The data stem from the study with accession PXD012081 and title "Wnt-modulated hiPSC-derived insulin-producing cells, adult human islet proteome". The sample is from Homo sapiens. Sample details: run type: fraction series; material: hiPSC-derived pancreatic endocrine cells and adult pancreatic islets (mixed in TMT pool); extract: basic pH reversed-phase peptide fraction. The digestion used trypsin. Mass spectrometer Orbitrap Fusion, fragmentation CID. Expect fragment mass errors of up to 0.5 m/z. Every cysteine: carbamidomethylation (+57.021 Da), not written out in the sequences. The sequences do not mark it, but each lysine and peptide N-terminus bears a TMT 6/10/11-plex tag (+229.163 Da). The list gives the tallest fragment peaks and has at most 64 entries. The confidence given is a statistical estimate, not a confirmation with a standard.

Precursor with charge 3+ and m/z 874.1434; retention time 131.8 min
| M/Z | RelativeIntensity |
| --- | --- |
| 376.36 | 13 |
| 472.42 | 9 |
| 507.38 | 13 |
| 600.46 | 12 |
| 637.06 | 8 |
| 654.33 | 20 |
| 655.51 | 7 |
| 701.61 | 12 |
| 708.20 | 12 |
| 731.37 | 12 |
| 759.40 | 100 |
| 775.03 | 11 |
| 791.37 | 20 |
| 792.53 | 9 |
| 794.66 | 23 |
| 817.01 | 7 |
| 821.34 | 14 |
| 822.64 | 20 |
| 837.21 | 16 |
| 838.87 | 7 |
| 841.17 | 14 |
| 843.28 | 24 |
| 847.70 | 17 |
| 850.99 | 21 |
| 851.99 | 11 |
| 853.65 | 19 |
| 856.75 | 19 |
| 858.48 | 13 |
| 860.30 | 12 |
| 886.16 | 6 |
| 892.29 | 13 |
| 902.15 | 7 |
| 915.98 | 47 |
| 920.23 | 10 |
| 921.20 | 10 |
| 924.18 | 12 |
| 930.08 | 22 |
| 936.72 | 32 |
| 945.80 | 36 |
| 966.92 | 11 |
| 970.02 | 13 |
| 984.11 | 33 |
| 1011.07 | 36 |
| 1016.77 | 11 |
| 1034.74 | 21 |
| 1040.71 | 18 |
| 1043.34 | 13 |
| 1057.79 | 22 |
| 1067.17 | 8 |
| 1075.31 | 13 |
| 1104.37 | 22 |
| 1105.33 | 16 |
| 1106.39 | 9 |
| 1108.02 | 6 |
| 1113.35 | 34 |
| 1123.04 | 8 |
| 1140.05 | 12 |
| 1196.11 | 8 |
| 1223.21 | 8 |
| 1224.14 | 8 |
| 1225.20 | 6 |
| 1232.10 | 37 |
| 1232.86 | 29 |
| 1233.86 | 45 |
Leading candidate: LEQMPSKEDAIEHFMK
Estimated probability: 99%
Competing matches: -
Mods: only the fixed ones | Theoretical neutral mass: 2619.4009 Da | Precursor mass error: +2.8 ppm | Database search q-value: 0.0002 | From protein: Poly [ADP-ribose] polymerase 1 (PARP1, P09874) | Taxon: Homo sapiens | Residues the ladder does not order: P5-S6
Peaks accounted for: 376.36 (y1), 472.42 (b2), 507.38 (y2), 600.46 (b3), 637.06 (b7 2+), 654.33 (y3), 655.51 (y3 isotope), 701.61 (b8 2+), 731.37 (b4), 759.40 (b9 2+), 791.37 (y4), 792.53 (y4 isotope), 794.66 (b10 2+), 850.99 (b11 2+), 853.65 (y10 2+), 915.98 (b12 2+), 945.80 (y12 2+), 984.11 (b13 2+), 1011.07 (y13 2+), 1057.79 (b14 2+), 1075.31 (y14 2+), 1104.37 (y7), 1105.33 (y7 isotope), 1123.04 (b15 2+), 1140.05 (y15 2+)